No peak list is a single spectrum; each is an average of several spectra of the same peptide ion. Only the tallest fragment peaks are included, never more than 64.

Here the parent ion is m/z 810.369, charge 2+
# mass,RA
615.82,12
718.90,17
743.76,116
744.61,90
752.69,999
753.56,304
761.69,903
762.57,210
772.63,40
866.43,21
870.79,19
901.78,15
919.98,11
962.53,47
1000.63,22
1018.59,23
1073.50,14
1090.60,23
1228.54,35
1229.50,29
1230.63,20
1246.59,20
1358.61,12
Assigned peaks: precursor-H3PO4^2 at 761.69; y8 at 962.53; b9-H3PO4 at 1018.59; y9 at 1090.60; b10-NH3 at 1228.54; b10-NH3 13C at 1229.50; y11-H3PO4 at 1246.59; b11 at 1358.61
ID: KFS[Phospho]SQTEIDEISR
Confidence: 45%
Competing matches: KFSS[Phospho]QTEIDEISR, probability 45%
These differ only in where the modification sits.

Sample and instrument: Sample organism: Plasmodium falciparum. Which fragmentation method? CID. Fragments were measured at unit resolution, so match them within 0.5 m/z.